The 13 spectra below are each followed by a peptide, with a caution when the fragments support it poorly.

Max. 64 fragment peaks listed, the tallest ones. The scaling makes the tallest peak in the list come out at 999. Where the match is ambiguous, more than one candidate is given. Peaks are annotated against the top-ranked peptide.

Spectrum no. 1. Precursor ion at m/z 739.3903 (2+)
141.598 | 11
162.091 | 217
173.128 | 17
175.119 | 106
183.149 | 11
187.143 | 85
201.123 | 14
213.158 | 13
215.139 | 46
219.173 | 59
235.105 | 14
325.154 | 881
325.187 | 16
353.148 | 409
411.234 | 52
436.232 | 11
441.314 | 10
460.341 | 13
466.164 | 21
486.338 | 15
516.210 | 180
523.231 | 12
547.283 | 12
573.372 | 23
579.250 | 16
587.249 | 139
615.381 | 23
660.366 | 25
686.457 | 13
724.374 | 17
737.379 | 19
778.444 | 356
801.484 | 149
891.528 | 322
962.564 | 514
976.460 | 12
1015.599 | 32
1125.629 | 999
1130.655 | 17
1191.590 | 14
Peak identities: 162.09 a1, 175.12 y1, 213.16 int LV, 325.15 a2, 353.15 b2, 486.34 y4, 516.21 b3, 587.25 b4, 615.38 y5, 778.44 y6, 891.53 y7, 962.56 y8, 1125.63 y9
Peptide: (+26)-YYYALYELVVR (prob. 85%)
Modifications: an acetaldehyde adduct on the N-terminus
Cleavages seen: 7 of 10
Protein: Laminin subunit beta-2 (LAMB2, P55268)
Position in protein: 270-280
Protein's organism: Homo sapiens

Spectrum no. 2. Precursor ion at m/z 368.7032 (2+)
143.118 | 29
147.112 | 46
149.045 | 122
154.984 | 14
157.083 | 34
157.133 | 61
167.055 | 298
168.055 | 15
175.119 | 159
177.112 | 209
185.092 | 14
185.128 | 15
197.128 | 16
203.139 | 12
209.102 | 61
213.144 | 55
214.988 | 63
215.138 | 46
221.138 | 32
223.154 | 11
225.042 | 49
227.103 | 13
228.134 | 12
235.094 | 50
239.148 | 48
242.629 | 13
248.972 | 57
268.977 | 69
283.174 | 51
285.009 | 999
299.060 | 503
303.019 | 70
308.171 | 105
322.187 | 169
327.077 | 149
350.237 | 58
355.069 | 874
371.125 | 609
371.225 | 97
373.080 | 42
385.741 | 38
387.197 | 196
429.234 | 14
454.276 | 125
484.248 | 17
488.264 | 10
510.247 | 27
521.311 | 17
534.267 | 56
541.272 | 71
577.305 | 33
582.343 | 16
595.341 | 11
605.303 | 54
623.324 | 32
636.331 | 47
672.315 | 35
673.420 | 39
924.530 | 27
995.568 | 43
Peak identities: 143.12 a2, 185.13 y2-H2O, 203.14 y2, 308.17 b3, 429.23 y4, 534.27 b5, 577.31 a6, 605.30 b6
Peptide: LGHPEAL (prob. 45%)

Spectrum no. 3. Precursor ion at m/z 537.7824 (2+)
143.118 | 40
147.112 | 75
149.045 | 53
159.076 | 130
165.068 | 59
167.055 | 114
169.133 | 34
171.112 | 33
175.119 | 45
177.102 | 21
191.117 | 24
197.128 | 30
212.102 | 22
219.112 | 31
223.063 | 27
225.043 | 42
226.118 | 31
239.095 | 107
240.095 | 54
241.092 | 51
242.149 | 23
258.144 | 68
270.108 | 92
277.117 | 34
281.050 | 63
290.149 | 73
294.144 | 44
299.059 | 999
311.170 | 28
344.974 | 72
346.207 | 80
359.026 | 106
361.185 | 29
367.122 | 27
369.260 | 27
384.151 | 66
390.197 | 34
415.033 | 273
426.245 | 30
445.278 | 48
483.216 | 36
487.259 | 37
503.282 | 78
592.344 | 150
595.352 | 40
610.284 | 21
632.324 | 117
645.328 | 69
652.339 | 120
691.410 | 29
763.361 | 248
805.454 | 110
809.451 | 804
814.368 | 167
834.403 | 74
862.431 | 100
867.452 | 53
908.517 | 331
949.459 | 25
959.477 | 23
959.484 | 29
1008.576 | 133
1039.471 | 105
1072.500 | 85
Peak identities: 147.11 y1, 258.14 y2-NH3, 270.11 b2, 346.21 y3, 367.12 b3-NH3, 384.15 b3, 445.28 y4, 483.22 b4, 592.34 y5, 691.41 y6, 805.45 y7
Peptide: (+26)-DQNVFVAQK (prob. 40%)

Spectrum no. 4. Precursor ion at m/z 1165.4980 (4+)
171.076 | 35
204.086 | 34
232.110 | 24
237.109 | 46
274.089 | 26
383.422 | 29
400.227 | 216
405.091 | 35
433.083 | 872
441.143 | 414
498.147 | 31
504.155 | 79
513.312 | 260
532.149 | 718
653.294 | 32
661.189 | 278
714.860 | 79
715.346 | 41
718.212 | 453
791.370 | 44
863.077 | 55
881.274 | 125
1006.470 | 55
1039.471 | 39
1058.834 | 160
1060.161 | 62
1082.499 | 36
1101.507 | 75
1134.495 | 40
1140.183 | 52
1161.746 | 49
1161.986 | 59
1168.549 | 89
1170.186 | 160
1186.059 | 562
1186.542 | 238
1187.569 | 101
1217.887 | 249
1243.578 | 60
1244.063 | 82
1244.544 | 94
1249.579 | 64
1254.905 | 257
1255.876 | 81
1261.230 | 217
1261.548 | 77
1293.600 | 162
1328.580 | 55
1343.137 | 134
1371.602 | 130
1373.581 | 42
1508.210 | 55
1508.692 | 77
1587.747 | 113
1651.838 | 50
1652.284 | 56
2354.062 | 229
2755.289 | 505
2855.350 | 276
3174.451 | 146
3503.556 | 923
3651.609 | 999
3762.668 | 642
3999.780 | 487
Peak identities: 400.23 y3, 405.09 a3, 433.08 b3, 504.16 a4, 513.31 y4, 532.15 b4, 661.19 b5, 718.21 b6, 881.27 b7, 1039.47 y8, 1186.06 y19^2, 1293.60 y11-NH3, 2354.06 y19-NH3, 2755.29 y23, 3503.56 y30
Peptide: C(pyrocam)EC(cam)VEGYQFSDEGTC(cam)VAVVDQRPINYC(cam)ETGLHNC(cam)DIPQR (prob. 40%)

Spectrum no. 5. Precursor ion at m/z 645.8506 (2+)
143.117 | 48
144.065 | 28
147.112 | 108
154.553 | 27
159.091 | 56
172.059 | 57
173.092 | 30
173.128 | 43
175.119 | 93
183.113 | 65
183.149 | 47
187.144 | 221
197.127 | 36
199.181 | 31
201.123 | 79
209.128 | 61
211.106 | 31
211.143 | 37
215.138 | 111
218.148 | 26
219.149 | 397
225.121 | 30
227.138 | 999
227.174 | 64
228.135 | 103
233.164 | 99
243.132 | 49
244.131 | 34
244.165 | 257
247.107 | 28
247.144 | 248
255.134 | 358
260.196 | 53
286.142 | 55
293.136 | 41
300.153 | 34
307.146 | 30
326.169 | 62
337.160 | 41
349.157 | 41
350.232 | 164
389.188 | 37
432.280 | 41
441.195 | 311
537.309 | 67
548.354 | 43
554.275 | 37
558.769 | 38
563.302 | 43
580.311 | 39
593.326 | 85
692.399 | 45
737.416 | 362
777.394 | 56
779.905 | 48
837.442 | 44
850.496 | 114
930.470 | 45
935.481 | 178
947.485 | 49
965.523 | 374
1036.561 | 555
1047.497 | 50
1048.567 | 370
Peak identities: 147.11 y1, 173.09 int TA, 227.14 a2, 255.13 b2, 260.20 y2, 300.15 int LAD, 326.17 b3, 432.28 y4, 441.20 b4, 554.28 b5, 737.42 y7, 850.50 y8, 965.52 y9, 1036.56 y10
Peptide: (+26)-DLADLAAYTALK (prob. 80%)

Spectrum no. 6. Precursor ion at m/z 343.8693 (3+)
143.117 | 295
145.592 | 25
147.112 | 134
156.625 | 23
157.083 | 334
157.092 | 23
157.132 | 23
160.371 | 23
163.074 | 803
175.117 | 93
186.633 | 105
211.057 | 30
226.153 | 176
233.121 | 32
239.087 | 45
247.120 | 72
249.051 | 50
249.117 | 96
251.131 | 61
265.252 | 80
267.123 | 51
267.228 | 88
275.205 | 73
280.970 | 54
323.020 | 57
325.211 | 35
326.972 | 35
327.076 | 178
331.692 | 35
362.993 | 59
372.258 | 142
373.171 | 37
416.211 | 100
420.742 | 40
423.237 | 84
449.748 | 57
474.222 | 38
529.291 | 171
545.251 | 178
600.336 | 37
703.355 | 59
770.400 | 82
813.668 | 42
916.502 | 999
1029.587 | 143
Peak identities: 147.11 y1, 157.13 a2, 186.63 y3^2, 275.21 y2, 372.26 y3, 416.21 int AK(me)SD, 423.24 y7^2, 449.75 y8-H2O^2, 529.29 b5, 703.36 y6, 916.50 y8, 1029.59 precursor
Peptide: LAK(me)SDEPKK (prob. 90%)
Modifications: methylation on K3
Cleavages seen: 7 of 8
Protein: Histone H1.0 (H1-0, P07305)
Position in protein: 95-103
Protein's organism: Homo sapiens

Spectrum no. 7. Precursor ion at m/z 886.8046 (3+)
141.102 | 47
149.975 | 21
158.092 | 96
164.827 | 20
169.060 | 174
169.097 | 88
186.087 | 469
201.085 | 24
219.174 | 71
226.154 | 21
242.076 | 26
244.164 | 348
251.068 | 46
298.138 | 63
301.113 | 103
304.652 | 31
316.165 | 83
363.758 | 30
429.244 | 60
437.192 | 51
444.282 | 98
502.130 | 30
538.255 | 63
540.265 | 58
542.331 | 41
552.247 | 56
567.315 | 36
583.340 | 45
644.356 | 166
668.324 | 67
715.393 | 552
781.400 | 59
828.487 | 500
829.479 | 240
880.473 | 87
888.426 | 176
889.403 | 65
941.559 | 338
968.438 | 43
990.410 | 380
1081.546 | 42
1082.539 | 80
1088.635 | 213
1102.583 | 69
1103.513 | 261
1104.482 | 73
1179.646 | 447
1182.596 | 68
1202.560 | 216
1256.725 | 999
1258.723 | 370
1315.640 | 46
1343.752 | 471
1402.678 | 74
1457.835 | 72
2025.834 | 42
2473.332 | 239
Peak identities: 141.10 int PA-CO, 158.09 a2, 169.06 b2-NH3, 169.10 int PA, 186.09 b2, 201.09 int AE, 226.15 y2-H2O, 244.16 y2, 301.11 b3, 316.17 int PAF, 444.28 y4, 542.33 int PAFIL, 644.36 y6, 715.39 y7, 828.49 y8, 941.56 y9, 990.41 b9, 1088.64 y10, 1103.51 b10, 1179.65 y22^2, 1202.56 b11, 1256.73 y12, 1315.64 b12, 1343.75 y13, 1402.68 b13, 2473.33 y23
Peptide: NADPAELEQIVLSPAFILAAESLPK with a sodium ion in place of a proton (+21.982 Da) (unlocalised) (prob. 90%)
Protein: Collagen alpha-3(VI) chain (COL6A3, P12111)
Position in protein: 977-1001
Protein's organism: Homo sapiens

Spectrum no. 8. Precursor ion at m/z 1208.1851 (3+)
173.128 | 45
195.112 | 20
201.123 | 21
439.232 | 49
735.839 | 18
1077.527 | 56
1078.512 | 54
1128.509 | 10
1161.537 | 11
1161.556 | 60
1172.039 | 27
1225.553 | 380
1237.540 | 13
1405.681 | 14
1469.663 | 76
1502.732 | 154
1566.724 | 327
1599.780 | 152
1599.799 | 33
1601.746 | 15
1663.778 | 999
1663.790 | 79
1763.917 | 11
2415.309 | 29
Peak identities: 173.13 a2, 195.11 int PP, 201.12 b2, 439.23 int PPPF, 1128.51 y10, 1161.56 y11-CH4SO, 1225.55 y11, 1405.68 y13-CH4SO, 1469.66 y13, 1502.73 y14-CH4SO, 1566.72 y14, 1599.78 y15-CH4SO, 1663.78 y15
Peptide: TVSDC(cam)C(cam)PDFWDFC(cam)LGVPPPFPPIQGC(cam)M(ox)HGGR (prob. 25%); or TVSDC(cam)C(cam)PDFWDFC(cam)LGVPPPFPP(ox)IQGC(cam)MHGGR (prob. 10%)
The site of the modification is ambiguous.

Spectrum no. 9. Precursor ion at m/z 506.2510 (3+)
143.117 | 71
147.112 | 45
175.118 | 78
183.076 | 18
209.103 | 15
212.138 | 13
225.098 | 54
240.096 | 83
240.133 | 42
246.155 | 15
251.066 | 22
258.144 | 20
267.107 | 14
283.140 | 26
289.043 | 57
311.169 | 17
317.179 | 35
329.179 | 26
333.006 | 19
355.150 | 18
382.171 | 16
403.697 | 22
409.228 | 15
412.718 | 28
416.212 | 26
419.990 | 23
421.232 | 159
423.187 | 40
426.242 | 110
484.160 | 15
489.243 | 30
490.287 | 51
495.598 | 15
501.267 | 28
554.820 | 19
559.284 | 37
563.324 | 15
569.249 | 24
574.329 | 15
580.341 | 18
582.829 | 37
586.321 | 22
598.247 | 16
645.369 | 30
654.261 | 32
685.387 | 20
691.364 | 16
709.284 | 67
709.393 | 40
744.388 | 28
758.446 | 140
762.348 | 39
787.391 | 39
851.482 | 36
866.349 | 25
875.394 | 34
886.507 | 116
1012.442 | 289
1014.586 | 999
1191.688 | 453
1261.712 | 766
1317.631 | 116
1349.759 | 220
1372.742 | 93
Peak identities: 147.11 y1, 183.08 b2-NH3, 355.15 b6^2, 563.32 y4-NH3, 580.34 y4, 691.36 y5-H2O, 709.28 b6, 709.39 y5, 1317.63 y10
Peptide: AQHEDQVEQYK(me)K (prob. 35%)

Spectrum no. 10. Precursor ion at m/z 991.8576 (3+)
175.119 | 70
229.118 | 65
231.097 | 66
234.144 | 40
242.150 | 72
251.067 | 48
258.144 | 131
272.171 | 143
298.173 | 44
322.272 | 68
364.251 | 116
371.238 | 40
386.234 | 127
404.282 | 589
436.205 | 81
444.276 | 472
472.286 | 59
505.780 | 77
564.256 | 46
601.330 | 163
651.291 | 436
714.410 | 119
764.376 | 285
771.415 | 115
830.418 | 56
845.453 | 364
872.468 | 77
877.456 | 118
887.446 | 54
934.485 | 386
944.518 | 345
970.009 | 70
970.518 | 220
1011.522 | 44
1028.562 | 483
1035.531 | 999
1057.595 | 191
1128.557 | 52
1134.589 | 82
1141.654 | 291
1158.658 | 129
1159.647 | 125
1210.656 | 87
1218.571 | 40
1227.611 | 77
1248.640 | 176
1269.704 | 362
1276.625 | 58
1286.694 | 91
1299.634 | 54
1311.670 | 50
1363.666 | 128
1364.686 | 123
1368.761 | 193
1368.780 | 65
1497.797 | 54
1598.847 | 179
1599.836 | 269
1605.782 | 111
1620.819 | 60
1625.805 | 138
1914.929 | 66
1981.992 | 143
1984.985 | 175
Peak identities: 229.12 int VE, 231.10 b2, 234.14 y2, 242.15 int LQ, 258.14 int VTG, 436.21 y4, 505.78 b9-H2O^2, 564.26 y5, 651.29 y6, 764.38 y7, 877.46 y8, 934.49 y9, 970.01 b17^2, 1011.52 b9-NH3, 1028.56 b9, 1035.53 y10, 1134.59 y11, 1141.65 b10, 1248.64 y12, 1269.70 b11, 1363.67 y13, 1368.78 b12, 1497.80 b13, 1605.78 y15
Peptide: TELADKVTK(ac)LQVELDNVTGLLSQSDSK (prob. 80%); or TELADK(ac)VTKLQVELDNVTGLLSQSDSK (prob. 10%)
The site of the modification is ambiguous.
Protein: Myosin-9 (MYH9, P35579)
Position in protein: 1269-1295
Protein's organism: Homo sapiens

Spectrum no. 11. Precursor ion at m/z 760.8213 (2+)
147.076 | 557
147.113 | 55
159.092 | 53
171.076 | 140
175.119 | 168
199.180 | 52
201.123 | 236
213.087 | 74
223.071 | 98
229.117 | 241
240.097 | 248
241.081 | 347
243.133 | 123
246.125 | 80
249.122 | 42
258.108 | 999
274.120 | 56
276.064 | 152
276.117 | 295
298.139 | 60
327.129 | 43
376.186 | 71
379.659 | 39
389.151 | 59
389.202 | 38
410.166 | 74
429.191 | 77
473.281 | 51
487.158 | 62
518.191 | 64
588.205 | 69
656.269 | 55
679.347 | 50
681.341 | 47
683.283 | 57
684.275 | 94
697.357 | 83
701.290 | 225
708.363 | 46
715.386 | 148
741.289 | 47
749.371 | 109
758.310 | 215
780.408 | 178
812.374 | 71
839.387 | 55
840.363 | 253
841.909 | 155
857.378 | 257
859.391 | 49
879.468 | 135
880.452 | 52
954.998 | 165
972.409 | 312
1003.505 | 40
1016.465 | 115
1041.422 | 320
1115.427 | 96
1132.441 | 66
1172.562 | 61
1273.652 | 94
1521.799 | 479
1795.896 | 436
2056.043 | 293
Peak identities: 147.08 y1, 258.11 y2-H2O, 276.12 y2, 327.13 int PDN, 389.15 int DC(cam)I, 389.20 y3, 487.16 b4, 518.19 int DC(cam)IE, 588.21 b5, 683.28 b6-H2O, 701.29 b6, 741.29 b7-NH3, 758.31 b7, 857.38 b8, 972.41 b9, 1016.47 y9-H2O, 1132.44 b10
Peptide: C(cam)PDNTLGVDC(cam)IEQ (prob. 98%)
Modifications: carbamidomethylation on C1 and carbamidomethylation on C10
Cleavages seen: 9 of 12
Protein: Nidogen-1 (NID1, P14543)
Position in protein: 1234-1246
Protein's organism: Homo sapiens
Termini: one end was not made by the enzyme

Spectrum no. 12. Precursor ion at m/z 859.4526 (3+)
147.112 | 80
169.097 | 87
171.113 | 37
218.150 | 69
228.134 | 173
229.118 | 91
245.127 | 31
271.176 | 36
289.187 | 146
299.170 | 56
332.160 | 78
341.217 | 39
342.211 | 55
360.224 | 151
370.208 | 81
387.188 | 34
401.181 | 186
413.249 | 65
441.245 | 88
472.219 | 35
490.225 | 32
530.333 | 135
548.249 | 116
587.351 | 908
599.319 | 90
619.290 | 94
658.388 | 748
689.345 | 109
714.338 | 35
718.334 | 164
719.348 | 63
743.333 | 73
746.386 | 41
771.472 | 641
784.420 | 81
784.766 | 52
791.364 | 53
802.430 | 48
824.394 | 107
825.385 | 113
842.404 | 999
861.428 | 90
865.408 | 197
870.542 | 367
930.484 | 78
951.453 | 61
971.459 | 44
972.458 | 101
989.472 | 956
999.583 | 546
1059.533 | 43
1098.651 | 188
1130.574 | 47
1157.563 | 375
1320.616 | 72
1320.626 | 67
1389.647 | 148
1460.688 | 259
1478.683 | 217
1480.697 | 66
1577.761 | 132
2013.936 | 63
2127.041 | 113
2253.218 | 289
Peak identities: none made
Peptide: no peptide assigned

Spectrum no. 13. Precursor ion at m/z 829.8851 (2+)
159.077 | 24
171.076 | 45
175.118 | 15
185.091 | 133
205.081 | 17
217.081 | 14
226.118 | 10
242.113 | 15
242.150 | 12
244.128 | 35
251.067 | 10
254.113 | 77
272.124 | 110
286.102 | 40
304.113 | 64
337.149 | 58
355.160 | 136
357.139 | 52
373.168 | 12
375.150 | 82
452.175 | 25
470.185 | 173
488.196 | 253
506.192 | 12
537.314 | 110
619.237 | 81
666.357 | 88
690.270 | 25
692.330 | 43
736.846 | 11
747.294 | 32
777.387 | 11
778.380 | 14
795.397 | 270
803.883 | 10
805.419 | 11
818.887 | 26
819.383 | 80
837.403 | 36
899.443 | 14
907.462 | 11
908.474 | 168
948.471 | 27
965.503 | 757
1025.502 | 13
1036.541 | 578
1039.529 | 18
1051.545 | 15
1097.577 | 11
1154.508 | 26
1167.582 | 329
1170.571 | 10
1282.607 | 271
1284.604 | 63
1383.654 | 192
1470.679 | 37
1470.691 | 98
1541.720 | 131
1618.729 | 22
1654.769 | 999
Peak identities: 692.33 y12^2, 948.47 y8-NH3, 965.50 y8, 1167.58 y10, 1282.61 y11, 1383.65 y12
Peptide: AAMTDAMVPRSSYEK as its M+2 isotope (prob. 30%); or STDASLDSGVDVHEAR (prob. 15%)
Different peptides fit this precursor.

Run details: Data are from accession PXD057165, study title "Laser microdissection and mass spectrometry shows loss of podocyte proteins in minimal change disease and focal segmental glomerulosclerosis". organism=Homo sapiens. FFPE kidney sections on PEN slides, deparaffinized; glomeruli laser-microdissected; proteins extracted by heating at 98°C in Tris/zwittergent, reduced with TCEP, alkylated with iodoacetamide, digested with trypsin/LysC; label-free LC-MS/MS on Q Exactive. Protein digestion was performed with trypsin. Spectra were acquired on Q Exactive.